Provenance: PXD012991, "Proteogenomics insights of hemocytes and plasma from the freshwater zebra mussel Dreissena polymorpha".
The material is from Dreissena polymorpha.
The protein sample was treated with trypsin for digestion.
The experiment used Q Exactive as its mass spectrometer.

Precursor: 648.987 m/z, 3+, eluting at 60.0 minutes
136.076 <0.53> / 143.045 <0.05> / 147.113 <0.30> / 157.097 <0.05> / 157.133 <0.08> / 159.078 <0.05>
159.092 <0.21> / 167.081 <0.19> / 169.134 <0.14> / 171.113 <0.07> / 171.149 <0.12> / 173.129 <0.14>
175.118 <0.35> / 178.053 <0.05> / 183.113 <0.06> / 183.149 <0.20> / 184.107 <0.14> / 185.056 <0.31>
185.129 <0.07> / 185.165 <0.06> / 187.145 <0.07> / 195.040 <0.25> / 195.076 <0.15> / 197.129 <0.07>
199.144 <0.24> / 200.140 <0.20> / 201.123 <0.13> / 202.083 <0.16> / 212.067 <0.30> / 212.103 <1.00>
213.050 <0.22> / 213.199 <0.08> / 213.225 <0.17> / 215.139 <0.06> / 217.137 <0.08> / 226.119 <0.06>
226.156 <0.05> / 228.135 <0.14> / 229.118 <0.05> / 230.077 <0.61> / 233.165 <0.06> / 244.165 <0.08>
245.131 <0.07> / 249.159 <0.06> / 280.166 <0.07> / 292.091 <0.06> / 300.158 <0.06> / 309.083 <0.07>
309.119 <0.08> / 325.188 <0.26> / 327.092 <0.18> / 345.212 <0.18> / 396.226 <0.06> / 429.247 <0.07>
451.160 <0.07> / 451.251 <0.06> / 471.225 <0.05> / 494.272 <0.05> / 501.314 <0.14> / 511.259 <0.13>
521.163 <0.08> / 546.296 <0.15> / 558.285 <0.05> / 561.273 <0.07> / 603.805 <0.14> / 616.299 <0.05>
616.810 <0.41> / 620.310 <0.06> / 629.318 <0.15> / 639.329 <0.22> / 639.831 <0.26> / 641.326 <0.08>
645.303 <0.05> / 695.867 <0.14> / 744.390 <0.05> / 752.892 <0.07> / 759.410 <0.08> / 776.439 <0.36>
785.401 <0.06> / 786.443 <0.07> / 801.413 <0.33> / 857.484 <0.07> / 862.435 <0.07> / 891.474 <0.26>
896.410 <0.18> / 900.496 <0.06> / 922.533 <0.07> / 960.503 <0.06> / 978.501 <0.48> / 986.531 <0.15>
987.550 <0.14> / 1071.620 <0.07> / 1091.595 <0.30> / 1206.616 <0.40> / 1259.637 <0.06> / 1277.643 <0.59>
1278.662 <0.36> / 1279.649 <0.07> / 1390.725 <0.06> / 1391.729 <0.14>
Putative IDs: {"DNNPNIADLSDQFRPTK": "99%"}
Chemical formula: C82H129N25O30
Monoisotopic mass: 1943.9337 Da
Explained intensity: 41%
Backbone bonds with an ion: 13 of 16
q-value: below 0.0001
Precursor neutral mass: 1943.939 Da
Annotation:
ion	m/z
y1	147.113
y3	345.212
y4	501.314
y6	776.439
y7	891.474
y8	978.501
y9	1091.595
y9^2+	546.296
y10	1206.616
y10^2+	603.805
y11	1277.643
y11^2+	639.329
y12	1390.725
y12^2+	695.867
y13^2+	752.892
y14^2+	801.413
b2	230.077
y6-NH3	759.410
y8-H2O	960.503
y11-H2O	1259.637
y13-NH3^2+	744.390
b2-H2O	212.067
b2-NH3	213.050
b3-NH3	327.092
a2	202.083
IAD internal	300.158
PNI internal	325.188
PNIA internal	396.226
y11^2+ isotope	639.831